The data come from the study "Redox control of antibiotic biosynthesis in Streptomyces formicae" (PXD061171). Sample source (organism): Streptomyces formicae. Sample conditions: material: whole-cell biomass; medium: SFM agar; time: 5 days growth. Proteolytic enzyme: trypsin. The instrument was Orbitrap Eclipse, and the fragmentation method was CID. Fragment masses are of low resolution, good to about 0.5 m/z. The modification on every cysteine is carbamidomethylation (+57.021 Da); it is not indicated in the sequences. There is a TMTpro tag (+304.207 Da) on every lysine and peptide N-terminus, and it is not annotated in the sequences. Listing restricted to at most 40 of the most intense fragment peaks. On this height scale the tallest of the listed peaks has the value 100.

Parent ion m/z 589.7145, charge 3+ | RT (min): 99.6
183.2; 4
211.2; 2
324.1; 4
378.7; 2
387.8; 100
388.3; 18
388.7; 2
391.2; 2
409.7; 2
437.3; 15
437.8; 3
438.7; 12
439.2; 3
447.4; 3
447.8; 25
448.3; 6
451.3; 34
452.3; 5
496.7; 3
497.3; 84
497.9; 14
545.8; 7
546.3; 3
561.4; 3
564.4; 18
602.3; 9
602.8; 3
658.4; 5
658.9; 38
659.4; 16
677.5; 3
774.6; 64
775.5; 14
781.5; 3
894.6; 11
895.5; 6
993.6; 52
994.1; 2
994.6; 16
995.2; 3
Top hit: FVETIVPILK
Posterior probability: 99%
Modifications: only the fixed ones; Chemical formula: C73[13C]14H145N13[15N]4O20; Theoretical neutral mass: 1766.1203 Da; Intensity explained: 78%; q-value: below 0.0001; Protein: chitinase (KY5_1006, A0A291Q3I1); Taxon: Streptomyces formicae; Neutral mass: 1766.122 Da
Labelled peaks: y1 +K 451.3, y2 +L 564.4, y3 +I 677.5, y4 +P 774.6, y4 2+ 387.8, y5 2+ +V 437.3, y9 2+ 658.4, b1 +F 452.3, b4 +VET 781.5, b5 +I 894.6, b5 2+ 447.8, b6 +V 993.6, b6 2+ 497.3, b7 2+ +P 545.8, b8 2+ +I 602.3, b5-H2O 2+ 438.7, b9 2+ or y3-H2O 659.4, y4 iso1 775.5, b5 iso1 895.5